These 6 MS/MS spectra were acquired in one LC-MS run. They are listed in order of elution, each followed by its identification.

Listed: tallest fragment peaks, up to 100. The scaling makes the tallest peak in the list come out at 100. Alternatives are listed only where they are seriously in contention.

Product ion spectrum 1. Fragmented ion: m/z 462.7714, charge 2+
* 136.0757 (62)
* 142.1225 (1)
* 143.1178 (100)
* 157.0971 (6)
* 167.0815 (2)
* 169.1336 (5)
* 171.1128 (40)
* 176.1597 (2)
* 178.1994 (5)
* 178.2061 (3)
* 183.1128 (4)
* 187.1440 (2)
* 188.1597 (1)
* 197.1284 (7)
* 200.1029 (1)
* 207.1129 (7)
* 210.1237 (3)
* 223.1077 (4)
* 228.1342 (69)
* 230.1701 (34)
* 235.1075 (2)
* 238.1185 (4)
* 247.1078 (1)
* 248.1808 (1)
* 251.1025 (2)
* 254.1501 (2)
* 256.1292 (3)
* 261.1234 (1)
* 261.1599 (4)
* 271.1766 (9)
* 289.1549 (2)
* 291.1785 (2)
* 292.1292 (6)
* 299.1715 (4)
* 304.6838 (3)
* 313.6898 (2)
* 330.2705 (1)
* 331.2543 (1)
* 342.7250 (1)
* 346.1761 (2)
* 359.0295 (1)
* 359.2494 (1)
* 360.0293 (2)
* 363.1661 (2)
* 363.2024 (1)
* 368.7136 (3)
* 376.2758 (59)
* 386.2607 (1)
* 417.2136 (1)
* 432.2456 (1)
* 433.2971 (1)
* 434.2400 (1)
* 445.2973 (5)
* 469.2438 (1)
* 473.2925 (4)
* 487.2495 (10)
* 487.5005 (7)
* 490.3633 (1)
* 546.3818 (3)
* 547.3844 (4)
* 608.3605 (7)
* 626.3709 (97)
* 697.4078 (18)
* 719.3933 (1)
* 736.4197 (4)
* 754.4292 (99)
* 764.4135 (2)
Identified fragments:
ion	m/z
y1 +K(+229.16)	376.2758
y3 +YS	626.3709
y4 +A	697.4078
y5 +G	754.4292
b2 +AV	171.1128
b3 +G	228.1342
b4 +A	299.1715
y1-NH3	359.2494
y2-H2O	445.2973
y3-H2O	608.3605
y5-H2O	736.4197
y5-H2O^2	368.7136
b3-H2O	210.1237
a2	143.1178
a4	271.1766
int VG	157.0971
int AY-CO	207.1129
int YS-CO	223.1077
int AY	235.1075
int YS	251.1025
int GAY	292.1292
imm Y	136.0757
whole tag	230.1701
Call: AVGAYSK(+229.16)
Match probability: 85%
Elemental formula: C39[13C]4H70N9[15N]O12 | Precursor mass error: +0.4 ppm | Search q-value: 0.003 | Taxon: Achromobacter lyticus

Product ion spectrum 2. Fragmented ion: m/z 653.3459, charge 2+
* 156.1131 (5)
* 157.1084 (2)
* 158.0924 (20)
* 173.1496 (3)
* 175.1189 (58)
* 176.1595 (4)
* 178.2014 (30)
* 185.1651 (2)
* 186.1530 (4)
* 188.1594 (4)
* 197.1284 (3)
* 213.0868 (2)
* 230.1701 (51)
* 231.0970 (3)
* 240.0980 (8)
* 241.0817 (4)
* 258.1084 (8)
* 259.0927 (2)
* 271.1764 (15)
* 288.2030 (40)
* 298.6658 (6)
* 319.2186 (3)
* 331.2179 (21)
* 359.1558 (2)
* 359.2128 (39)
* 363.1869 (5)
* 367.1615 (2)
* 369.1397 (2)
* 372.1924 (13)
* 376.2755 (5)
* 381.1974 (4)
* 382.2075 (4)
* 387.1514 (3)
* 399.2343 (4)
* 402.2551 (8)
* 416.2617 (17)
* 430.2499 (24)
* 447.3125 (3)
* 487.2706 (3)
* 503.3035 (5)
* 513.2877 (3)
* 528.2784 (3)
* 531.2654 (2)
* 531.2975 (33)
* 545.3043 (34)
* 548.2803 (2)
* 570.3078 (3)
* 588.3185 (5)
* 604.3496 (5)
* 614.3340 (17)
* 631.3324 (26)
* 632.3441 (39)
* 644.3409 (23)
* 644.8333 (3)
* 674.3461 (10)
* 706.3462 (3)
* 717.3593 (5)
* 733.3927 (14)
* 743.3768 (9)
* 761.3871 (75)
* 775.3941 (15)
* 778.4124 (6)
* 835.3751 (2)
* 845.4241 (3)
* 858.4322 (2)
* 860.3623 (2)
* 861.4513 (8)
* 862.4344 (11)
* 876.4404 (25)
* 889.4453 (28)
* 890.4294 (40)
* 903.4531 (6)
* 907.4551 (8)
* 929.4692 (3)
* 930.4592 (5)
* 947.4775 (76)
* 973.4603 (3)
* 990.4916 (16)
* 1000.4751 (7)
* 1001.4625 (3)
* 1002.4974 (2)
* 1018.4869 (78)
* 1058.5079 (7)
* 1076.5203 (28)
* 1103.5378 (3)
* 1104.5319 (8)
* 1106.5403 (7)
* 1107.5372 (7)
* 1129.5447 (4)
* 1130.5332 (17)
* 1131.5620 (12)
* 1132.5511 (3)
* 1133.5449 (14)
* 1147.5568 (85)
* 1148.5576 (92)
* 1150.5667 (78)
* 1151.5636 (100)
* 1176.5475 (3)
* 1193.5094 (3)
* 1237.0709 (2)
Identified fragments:
ion	m/z
y1 +R	175.1189
y2 +L	288.2030
y3 +Q	416.2617
y4 +Q(+0.98)	545.3043
y5 +E	674.3461
y6 +T	775.3941
y7 +T	876.4404
y8 +A	947.4775
b1 +(+229.16)-E	359.2128
b2 +A	430.2499
b3 +T	531.2975
b4 +T	632.3441
b5 +E	761.3871
b6 +Q(+0.98)	890.4294
b7 +Q	1018.4869
b8 +L	1131.5620
y1-H2O	157.1084
y1-NH3	158.0924
y2-NH3	271.1764
y3-NH3	399.2343
y4-NH3	528.2784
y7-H2O	858.4322
y8-H2O	929.4692
y8-NH3	930.4592
b3-H2O	513.2877
b4-H2O	614.3340
b5-H2O	743.3768
b7-H2O	1000.4751
b7-NH3	1001.4625
a1	331.2179
a2	402.2551
a3	503.3035
a4	604.3496
a5	733.3927
a6	862.4344
a7	990.4916
prec-H2O^2	644.3409
prec-NH3^2	644.8333
int TE-H2O	213.0868
int TE	231.0970
int EQ(+0.98)-H2O	241.0817
int Q(+0.98)Q	258.1084
int EQ(+0.98)	259.0927
int EQ(+0.98)Q-H2O	369.1397
int EQ(+0.98)Q	387.1514
whole tag	230.1701
Call: (+229.16)-EATTEQ(+0.98)QLR
Match probability: 85%
Runners-up: (+229.16)-EATTEQQ(+0.98)LR (confidence 10%)
Positional isomers that this scan does not fully resolve.
Elemental formula: C51[13C]4H93N14[15N]O21 | Precursor mass error: -0.2 ppm | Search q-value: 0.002 | Taxon: Mus musculus

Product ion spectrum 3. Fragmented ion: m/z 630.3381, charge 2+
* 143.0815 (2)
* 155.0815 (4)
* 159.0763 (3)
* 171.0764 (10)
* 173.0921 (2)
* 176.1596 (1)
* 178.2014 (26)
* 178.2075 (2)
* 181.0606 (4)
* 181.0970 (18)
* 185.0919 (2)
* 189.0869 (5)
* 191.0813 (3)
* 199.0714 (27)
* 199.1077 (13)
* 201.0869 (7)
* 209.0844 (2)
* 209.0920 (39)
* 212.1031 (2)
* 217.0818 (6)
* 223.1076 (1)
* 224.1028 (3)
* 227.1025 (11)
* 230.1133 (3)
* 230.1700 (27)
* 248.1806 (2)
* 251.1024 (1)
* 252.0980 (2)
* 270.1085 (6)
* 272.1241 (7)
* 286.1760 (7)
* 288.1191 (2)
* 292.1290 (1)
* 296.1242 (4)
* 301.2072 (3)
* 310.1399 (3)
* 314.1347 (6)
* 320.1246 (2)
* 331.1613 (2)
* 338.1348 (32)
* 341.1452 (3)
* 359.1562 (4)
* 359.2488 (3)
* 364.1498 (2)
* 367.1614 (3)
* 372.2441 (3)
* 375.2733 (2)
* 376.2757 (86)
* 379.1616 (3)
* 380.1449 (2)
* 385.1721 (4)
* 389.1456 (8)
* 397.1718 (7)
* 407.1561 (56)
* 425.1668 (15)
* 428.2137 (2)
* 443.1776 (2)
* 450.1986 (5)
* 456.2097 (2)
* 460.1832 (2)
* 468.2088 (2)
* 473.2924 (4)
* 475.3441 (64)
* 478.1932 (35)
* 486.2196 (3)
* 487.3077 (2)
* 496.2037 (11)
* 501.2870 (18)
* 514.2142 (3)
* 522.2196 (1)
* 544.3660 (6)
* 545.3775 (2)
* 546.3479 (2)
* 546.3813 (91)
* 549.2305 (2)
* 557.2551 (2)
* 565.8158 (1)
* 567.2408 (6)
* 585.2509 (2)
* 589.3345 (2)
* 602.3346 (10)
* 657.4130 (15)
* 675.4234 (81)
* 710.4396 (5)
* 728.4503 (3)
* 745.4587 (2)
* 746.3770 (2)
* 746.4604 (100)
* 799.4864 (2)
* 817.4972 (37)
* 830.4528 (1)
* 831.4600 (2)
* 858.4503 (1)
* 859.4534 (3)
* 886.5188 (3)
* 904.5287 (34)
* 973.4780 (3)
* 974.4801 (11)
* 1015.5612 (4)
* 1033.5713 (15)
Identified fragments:
ion	m/z
y1 +K(+229.16)	376.2757
y2 +V	475.3441
y3 +A	546.3813
y4 +E	675.4234
y5 +A	746.4604
y6 +A	817.4972
y7 +S	904.5287
y8 +E	1033.5713
y9^2 +P	565.8158
b2 +EP	227.1025
b4 +ES	443.1776
b5 +A	514.2142
b6 +A	585.2509
y1-NH3	359.2488
y4-H2O	657.4130
y5-H2O	728.4503
y6-H2O	799.4864
y7-H2O	886.5188
y8-H2O	1015.5612
b2-H2O	209.0920
b3-H2O	338.1348
b4-H2O	425.1668
b5-H2O	496.2037
b6-H2O	567.2408
a2	199.1077
a5	486.2196
a6	557.2551
int AA	143.0815
int SA	159.0763
int AE-CO	173.0921
int ES-CO	189.0869
int ES-H2O	199.0714
int AE	201.0869
int SAA-H2O	212.1031
int ES	217.0818
int SAA	230.1133
int ESA-H2O	270.1085
int AAE	272.1241
int ESA	288.1191
int PES-H2O	296.1242
int PES	314.1347
int ESAA	359.1562
int PESA	385.1721
int PESAA	456.2097
whole tag	230.1700
Call: EPESAAEAVK(+229.16)
Match probability: 99%
Elemental formula: C51[13C]4H91N12[15N]O20 | Precursor mass error: +0.7 ppm | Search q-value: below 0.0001 | Taxon: Mus musculus

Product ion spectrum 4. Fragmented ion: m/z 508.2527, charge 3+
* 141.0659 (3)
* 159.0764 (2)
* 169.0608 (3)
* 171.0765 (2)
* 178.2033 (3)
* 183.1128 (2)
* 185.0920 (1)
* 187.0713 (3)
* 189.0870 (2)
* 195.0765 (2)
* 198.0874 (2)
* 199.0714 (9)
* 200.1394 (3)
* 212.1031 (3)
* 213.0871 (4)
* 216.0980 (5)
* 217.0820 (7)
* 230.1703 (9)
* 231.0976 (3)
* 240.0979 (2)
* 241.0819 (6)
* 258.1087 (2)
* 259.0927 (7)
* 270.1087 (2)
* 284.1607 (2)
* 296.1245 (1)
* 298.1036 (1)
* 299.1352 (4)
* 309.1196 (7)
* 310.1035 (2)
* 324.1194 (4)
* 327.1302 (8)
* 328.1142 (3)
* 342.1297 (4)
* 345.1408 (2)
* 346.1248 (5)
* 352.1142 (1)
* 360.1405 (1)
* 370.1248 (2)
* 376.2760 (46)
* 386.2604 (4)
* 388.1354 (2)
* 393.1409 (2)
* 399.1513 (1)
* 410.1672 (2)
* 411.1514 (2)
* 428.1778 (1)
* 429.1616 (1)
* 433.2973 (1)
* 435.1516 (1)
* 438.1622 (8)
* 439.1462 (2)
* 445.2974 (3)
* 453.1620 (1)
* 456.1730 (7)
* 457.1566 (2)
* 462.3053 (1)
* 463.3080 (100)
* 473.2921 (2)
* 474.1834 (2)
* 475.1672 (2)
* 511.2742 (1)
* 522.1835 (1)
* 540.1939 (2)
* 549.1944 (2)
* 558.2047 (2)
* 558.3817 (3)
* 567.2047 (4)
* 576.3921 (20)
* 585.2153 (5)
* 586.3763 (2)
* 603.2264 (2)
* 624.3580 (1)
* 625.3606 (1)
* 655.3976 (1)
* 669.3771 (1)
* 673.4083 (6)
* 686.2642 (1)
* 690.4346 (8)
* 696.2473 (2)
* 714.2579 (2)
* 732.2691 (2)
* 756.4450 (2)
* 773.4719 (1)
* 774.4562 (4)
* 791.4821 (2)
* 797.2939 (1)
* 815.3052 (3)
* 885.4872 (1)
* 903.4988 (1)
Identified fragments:
ion	m/z
y1 +K(+229.16)	376.2760
y2 +S	463.3080
y3 +L	576.3921
y4 +N	690.4346
y5 +T	791.4821
b2 +EG	187.0713
b3 +A	258.1087
b4 +S	345.1408
b5 +E	474.1834
b6 +E	603.2264
b7 +E	732.2691
y2-H2O	445.2974
y3-H2O	558.3817
y4-NH3	673.4083
y5-H2O	773.4719
y5-NH3	774.4562
y6-NH3	903.4988
b2-H2O	169.0608
b3-H2O	240.0979
b4-H2O	327.1302
b5-H2O	456.1730
b6-H2O	585.2153
b7-H2O	714.2579
b8-H2O	815.3052
a2	159.0764
int SE-CO	189.0870
int TN-H2O	198.0874
int SE-H2O	199.0714
int ET-H2O	213.0871
int TN	216.0980
int SE	217.0820
int ET	231.0976
int EE-H2O	241.0819
int EE	259.0927
int SEE-H2O	328.1142
int EET-H2O	342.1297
int SEE	346.1248
int EET	360.1405
int EEE-H2O	370.1248
int EEE	388.1354
int SEEE	475.1672
whole tag	230.1703
Call: EGASEEETNLSK(+229.16)
Match probability: 99%
Elemental formula: C59[13C]4H104N15[15N]O27 | Precursor mass error: +0.1 ppm | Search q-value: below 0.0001 | Taxon: Mus musculus

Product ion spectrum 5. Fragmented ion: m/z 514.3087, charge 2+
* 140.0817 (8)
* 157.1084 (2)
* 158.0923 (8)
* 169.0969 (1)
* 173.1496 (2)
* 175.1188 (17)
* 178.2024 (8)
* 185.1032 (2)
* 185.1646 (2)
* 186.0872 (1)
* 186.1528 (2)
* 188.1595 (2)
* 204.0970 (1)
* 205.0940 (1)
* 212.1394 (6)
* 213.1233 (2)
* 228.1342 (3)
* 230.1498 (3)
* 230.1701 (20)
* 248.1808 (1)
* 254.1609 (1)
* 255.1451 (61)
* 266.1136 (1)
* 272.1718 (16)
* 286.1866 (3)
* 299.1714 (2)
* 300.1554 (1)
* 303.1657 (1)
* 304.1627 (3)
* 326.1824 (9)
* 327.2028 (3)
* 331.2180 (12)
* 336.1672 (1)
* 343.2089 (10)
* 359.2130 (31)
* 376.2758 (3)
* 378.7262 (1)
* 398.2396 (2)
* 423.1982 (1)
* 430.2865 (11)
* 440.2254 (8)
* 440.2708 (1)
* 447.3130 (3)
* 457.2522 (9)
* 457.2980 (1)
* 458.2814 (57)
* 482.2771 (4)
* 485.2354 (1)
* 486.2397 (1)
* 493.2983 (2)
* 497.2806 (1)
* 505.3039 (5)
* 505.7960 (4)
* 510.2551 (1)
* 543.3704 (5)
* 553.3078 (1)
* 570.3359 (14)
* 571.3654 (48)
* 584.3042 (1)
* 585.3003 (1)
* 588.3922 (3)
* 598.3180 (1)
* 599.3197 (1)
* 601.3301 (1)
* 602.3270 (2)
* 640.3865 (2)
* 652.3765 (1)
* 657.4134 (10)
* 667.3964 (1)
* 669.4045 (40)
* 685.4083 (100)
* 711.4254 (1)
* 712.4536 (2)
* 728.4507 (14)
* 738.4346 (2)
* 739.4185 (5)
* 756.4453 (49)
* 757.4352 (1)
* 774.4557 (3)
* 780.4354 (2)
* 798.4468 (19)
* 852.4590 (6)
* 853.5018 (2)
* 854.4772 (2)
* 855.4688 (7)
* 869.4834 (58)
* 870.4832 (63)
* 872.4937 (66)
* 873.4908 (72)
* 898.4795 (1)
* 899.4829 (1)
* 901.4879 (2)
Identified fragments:
ion	m/z
y1 +R	175.1188
y2 +P	272.1718
y3 +A	343.2089
y4 +N	457.2522
y5 +I	570.3359
y6 +V	669.4045
b1 +(+229.16)-E	359.2130
b2 +V	458.2814
b3 +I	571.3654
b4 +N	685.4083
b5 +A	756.4453
b6 +P	853.5018
y1-H2O	157.1084
y1-NH3	158.0923
y2-H2O	254.1609
y2-NH3	255.1451
y3-NH3	326.1824
y4-NH3	440.2254
y5-NH3	553.3078
y6-NH3	652.3765
b2-H2O	440.2708
b4-H2O	667.3964
b5-H2O	738.4346
b5-NH3	739.4185
a1	331.2180
a2	430.2865
a3	543.3704
a4	657.4134
a5	728.4507
prec-H2O^2	505.3039
prec-NH3^2	505.7960
int AP	169.0969
int NA	186.0872
int IN	228.1342
int INA	299.1714
int VIN	327.2028
int VINA	398.2396
whole tag	230.1701
Call: (+229.16)-EVINAPR
Match probability: 99%
Elemental formula: C42[13C]4H79N12[15N]O13 | Precursor mass error: +0.4 ppm | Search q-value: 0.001 | Taxon: Mus musculus

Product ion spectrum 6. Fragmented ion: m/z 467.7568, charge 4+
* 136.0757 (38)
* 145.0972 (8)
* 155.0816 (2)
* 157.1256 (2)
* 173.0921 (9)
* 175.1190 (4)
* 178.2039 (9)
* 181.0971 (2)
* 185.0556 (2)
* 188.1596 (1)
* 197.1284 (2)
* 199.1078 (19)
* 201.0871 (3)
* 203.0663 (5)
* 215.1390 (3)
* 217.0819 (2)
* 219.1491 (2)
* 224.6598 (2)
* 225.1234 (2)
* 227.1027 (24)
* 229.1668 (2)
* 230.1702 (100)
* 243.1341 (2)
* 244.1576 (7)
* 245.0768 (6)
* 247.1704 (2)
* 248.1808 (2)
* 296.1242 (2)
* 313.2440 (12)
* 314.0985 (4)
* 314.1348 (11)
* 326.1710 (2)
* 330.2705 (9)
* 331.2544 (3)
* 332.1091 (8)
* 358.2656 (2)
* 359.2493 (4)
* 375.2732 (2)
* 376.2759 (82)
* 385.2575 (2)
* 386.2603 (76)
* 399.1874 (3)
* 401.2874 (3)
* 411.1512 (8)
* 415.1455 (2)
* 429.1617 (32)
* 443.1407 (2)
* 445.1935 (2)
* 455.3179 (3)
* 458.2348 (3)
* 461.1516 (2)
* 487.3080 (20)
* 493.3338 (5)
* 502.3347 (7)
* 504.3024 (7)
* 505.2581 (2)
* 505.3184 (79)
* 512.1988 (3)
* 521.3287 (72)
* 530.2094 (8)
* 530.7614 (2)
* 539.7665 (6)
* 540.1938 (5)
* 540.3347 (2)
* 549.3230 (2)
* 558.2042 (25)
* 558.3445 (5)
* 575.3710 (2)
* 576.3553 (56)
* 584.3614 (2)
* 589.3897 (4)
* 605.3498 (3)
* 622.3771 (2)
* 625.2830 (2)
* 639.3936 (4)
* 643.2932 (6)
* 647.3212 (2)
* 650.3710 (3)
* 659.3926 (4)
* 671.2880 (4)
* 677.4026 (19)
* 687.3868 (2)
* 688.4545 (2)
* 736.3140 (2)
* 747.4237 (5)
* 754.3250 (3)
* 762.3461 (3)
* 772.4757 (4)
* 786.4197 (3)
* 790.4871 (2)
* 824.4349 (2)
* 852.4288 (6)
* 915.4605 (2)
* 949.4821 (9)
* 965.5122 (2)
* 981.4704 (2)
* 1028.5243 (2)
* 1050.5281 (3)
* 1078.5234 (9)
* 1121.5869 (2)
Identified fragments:
ion	m/z
y1 +K(+229.16)	376.2759
y2 +E	505.3184
y3 +A	576.3553
y4 +T	677.4026
y5 +L	790.4871
y8 +SDE	1121.5869
b2 +YK(+229.16)	521.3287
b4 +PE	747.4237
b6 +SD	949.4821
b7 +E	1078.5234
b7^2	539.7665
y1-H2O	358.2656
y1-NH3	359.2493
y2-H2O	487.3080
y2-H2O^2	244.1576
y3-H2O	558.3445
y4-H2O	659.3926
y5-H2O	772.4757
b2-NH3	504.3024
b7-H2O^2	530.7614
a2	493.3338
a7	1050.5281
int TA-CO	145.0972
int TA-H2O	155.0816
int TA	173.0921
int SD-H2O	185.0556
int LT-H2O	197.1284
int PE-CO	199.1078
int AE	201.0871
int SD	203.0663
int LT	215.1390
int ES	217.0819
int EL-H2O	225.1234
int PE	227.1027
int EL	243.1341
int DE	245.0768
int PES-H2O	296.1242
int ESD-H2O	314.0985
int PES	314.1348
int ESD	332.1091
int PESD	429.1617
int SDEL	445.1935
int K(+229.16)P	455.3179
int ESDE	461.1516
int PESDE	558.2042
int K(+229.16)PE	584.3614
int PESDEL	671.2880
imm Y	136.0757
whole tag	230.1702
Call: YK(+229.16)PESDELTAEK(+229.16)
Match probability: 99%
Elemental formula: C77[13C]8H136N16[15N]2O28 | Precursor mass error: +0.0 ppm | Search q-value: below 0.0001 | Taxon: Mus musculus

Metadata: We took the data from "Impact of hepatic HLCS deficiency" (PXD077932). The specimen is from Mus musculus. Sample details: run type: fraction series; material: liver; genotype: Hlcs floxed; time: 24 h fasted; tmt mix: eGFP-injected control and iCre-injected Hlcs liver knockout; fraction: 21. Cleaved with trypsin. MS instrument: Orbitrap Fusion Lumos | fragmentation: HCD.